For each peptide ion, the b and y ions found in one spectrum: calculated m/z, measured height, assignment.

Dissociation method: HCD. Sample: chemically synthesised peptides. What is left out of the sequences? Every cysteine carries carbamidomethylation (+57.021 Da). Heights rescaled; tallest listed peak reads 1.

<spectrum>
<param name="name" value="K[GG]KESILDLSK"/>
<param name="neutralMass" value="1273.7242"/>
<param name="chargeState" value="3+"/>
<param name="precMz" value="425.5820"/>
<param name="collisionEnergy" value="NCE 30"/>
<mz>147.113 231.632 234.145 288.174 294.161 344.716 347.229 350.703 371.240 388.232 407.245 462.256 464.759 500.283 516.800 575.340 587.315 688.424 700.399 775.456 904.499 928.510 1032.594</mz>
<abundance>0.21 0.01 0.45 0.15 0.01 0.01 0.41 0.01 0.06 0.01 0.03 0.92 0.02 0.03 0.05 1.00 0.16 0.07 0.17 0.07 0.13 0.04 0.06</abundance>
<label>"y1" "y4 2+" "y2" "y5 2+" "b4 2+" "y6 2+" "y3" "b5 2+" "b2" "y7 2+" "b6 2+" "y4" "b7 2+" "b3" "y9 2+" "y5" "b4" "y6" "b5" "y7" "y8" "b7" "y9"</label>
</spectrum>

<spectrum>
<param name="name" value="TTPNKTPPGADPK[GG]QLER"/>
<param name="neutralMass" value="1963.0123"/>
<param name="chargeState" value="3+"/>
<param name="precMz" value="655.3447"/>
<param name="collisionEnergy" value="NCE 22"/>
<mz>203.103 304.162 442.751 500.265 545.304 643.341 661.347 711.870 775.918 832.939 881.466 884.495 965.505 999.522 1080.532 1321.686</mz>
<abundance>0.23 0.01 0.44 0.07 0.01 0.06 0.15 0.05 0.02 0.02 1.00 0.11 0.02 0.02 0.13 0.02</abundance>
<label>"b2" "y2" "y6 2+" "y7 2+" "y4" "b6" "y11 2+" "y12 2+" "y13 2+" "y14 2+" "y15 2+" "y6" "b10" "y7" "b11" "y11"</label>
</spectrum>

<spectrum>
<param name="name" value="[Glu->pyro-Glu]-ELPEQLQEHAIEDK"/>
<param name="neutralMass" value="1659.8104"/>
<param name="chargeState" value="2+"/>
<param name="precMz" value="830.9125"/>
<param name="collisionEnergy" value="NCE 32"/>
<mz>147.113 225.123 262.140 322.176 391.182 451.219 504.266 541.777 575.304 579.277 605.807 670.328 692.361 712.362 718.854 775.396 841.405 949.463 969.464 1082.548 1086.521 1157.559 1210.606 1270.643 1339.649 1399.685 1514.712</mz>
<abundance>0.31 0.04 0.44 0.19 0.30 0.16 0.21 0.03 0.27 0.28 0.12 0.07 0.21 0.32 1.00 0.03 0.26 0.07 0.36 0.38 0.15 0.16 0.12 0.13 0.09 0.07 0.05</abundance>
<label>"y1" "b2" "y2" "b3" "y3" "b4" "y4" "y9 2+" "y5" "b5" "y10 2+" "y11 2+" "b6" "y6" "y12 2+" "y13 2+" "y7" "b8" "y8" "y9" "b9" "b10" "y10" "b11" "y11" "b12" "b13"</label>
</spectrum>

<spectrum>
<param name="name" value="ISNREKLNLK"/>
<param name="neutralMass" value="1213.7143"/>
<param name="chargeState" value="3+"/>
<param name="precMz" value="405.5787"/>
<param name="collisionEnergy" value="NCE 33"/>
<mz>147.113 201.123 244.166 260.197 308.213 364.706 374.240 421.248 471.267 478.270 487.324 534.812 600.310 615.419 728.405 744.461 841.489 955.532</mz>
<abundance>0.70 0.04 0.04 0.38 0.04 0.04 0.42 0.28 0.86 0.34 0.77 0.08 1.00 0.25 0.29 0.05 0.07 0.04</abundance>
<label>"y1" "b2" "y4 2+" "y2" "y5 2+" "b6 2+" "y3" "b7 2+" "b4" "b8 2+" "y4" "b9 2+" "b5" "y5" "b6" "y6" "b7" "b8"</label>
</spectrum>

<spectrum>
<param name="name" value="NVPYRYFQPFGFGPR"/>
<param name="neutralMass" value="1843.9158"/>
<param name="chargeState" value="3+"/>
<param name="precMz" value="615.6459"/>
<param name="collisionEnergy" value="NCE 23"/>
<mz>214.119 389.206 533.283 767.883 777.404 816.410 1068.526</mz>
<abundance>0.13 0.05 0.03 0.01 0.11 1.00 0.02</abundance>
<label>"b2" "y7 2+" "y5" "y12 2+" "y7" "y13 2+" "b8"</label>
</spectrum>

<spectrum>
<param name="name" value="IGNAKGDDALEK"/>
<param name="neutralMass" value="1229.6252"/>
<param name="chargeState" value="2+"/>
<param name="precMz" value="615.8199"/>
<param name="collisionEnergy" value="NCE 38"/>
<mz>147.113 171.113 276.155 285.156 356.193 386.185 389.239 421.704 438.227 460.277 473.746 484.288 530.767 541.309 559.278 575.304 656.336 690.330 747.352 771.363 842.400 875.447 946.484 955.484 1060.527 1084.527 1117.548</mz>
<abundance>0.78 0.28 0.55 0.72 0.25 0.03 0.22 0.03 0.19 0.38 0.15 0.07 0.12 0.05 0.39 0.23 0.07 0.09 1.00 0.16 0.40 0.44 0.20 0.09 0.04 0.02 0.09</abundance>
<label>"y1" "b2" "y2" "b3" "b4" "b8 2+" "y3" "b9 2+" "y8 2+" "y4" "y9 2+" "b5" "y10 2+" "b6" "y11 2+" "y5" "b7" "y6" "y7" "b8" "b9" "y8" "y9" "b10" "y10" "b11" "y11"</label>
</spectrum>